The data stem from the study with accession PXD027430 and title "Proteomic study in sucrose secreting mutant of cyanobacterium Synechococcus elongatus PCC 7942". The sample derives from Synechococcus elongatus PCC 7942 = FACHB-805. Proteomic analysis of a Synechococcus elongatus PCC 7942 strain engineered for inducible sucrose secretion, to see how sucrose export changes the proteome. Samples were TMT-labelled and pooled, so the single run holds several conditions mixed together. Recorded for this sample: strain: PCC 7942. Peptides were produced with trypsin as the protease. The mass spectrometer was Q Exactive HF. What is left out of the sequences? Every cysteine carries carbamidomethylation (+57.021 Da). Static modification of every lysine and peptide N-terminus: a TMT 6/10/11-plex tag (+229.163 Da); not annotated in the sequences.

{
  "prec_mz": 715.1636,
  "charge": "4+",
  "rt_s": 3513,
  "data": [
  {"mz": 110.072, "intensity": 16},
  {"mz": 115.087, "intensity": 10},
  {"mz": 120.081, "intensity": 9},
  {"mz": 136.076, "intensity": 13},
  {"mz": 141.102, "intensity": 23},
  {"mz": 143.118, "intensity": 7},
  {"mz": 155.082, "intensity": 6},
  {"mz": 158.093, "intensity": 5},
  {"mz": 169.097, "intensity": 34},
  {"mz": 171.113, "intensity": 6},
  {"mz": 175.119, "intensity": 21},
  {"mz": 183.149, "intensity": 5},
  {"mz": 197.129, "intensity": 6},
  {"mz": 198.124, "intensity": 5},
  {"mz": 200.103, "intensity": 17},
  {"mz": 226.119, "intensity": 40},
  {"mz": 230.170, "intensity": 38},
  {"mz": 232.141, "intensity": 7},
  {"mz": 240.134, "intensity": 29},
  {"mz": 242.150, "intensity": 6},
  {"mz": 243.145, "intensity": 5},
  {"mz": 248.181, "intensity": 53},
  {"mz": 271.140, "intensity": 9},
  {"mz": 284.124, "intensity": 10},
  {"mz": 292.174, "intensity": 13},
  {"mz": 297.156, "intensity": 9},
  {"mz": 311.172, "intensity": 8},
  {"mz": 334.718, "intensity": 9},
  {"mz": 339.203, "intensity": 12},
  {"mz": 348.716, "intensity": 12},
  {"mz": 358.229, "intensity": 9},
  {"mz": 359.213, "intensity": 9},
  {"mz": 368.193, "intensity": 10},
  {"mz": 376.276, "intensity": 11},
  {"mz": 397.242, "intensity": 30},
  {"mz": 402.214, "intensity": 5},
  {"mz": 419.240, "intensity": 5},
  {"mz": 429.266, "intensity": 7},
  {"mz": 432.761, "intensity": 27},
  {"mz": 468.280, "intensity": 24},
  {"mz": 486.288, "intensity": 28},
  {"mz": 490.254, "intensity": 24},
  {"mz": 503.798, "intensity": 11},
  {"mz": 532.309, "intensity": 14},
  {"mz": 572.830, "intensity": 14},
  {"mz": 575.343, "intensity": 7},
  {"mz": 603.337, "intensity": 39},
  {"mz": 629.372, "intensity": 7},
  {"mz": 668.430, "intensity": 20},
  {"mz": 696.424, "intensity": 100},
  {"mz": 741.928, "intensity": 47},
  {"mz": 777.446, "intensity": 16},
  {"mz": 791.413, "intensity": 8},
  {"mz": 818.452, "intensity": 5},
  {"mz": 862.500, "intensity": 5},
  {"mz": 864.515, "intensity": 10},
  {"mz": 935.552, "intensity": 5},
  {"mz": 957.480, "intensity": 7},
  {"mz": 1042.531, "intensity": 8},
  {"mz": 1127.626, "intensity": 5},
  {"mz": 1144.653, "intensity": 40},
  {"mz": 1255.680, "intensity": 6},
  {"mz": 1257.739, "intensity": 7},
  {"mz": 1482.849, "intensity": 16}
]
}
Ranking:
  QAGPLPAAAGAAVAPQLPVTEKEGR, probability 99%
PTMs: only the fixed ones
Mass error: +0.9 ppm
Share of listed intensity explained: 55%
Bond coverage: 13 of 24
Protein: NAD(P)H-quinone oxidoreductase subunit K (ndhK, Q31P08)
Protein positions: 208-232
Organism: Synechococcus elongatus
Neutral mass: 2856.625 Da
Order not shown by the fragments: P4-L5, P6-A7, A9-A11, A12-V13, P15-Q16, P18-E23
Fragment matches: 158.09 is y1-NH3; 175.12 is y1; 200.10 is int. AAG; 226.12 is int. AGP; 230.17 is tag ion; 232.14 is y2; 240.13 is int. PAA; 242.15 is int. AAV; 271.14 is int. AAAG; 297.16 is int. APQ; 311.17 is int. PAAA; 339.20 is int. PQL; 358.23 is b1; 368.19 is int. PAAAG; 429.27 is b2; 468.28 is b3-H2O; 486.29 is b3; 572.83 is y8^2; 629.37 is y9^2; 668.43 is a5; 696.42 is b5; 741.93 is y11^2; 777.45 is y12^2; 862.50 is y14^2; 864.52 is b7; 935.55 is b8; 1127.63 is y8-NH3; 1144.65 is y8; 1257.74 is y9; 1482.85 is y11